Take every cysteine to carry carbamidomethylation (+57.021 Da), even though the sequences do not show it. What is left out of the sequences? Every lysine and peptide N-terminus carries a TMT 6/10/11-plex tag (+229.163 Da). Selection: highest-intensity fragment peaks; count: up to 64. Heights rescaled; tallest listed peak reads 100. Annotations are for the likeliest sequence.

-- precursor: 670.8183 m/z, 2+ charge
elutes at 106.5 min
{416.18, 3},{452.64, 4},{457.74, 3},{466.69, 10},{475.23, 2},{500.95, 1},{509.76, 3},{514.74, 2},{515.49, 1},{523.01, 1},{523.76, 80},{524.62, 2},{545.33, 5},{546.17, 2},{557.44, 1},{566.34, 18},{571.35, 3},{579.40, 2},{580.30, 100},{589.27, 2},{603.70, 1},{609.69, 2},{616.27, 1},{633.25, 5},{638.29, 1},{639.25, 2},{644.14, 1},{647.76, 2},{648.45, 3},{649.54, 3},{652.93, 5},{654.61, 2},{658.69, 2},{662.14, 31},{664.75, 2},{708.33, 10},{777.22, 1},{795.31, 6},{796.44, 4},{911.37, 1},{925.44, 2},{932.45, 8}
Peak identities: y5 = 633.25, y7 = 925.44, b2 = 416.18, b3 = 579.40, b4 = 708.33, b5 = 795.31, b6 = 932.45, b6(2+) = 466.69, b7(2+) = 523.76, b8(2+) = 580.30, parent-H2O(2+) = 662.14
Assignment: ADYESHNLY
Conf.: secure, 98%
Molecular formula: C57[13C]4H86N13[15N]O20; Precursor error: -2.0 ppm; Share of listed intensity explained: 75%; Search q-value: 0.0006; Measured neutral mass: 1339.622 Da; Peptide ends: one end was not made by the enzyme

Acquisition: The sample comes from Rattus norvegicus. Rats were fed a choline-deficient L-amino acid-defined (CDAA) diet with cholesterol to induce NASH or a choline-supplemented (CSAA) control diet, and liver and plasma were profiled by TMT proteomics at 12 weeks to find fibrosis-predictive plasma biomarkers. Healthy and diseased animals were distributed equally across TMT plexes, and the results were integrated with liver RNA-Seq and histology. Conditions of this sample: strain: Han Wistar (RjHan:WI); time: 12 weeks on diet; diet: CDAA and CSAA animals mixed in one TMT plex. Enzyme used for proteolysis: trypsin. The instrument was Orbitrap Fusion Lumos, and the fragmentation method was CID. Fragment tolerance: 0.5 m/z.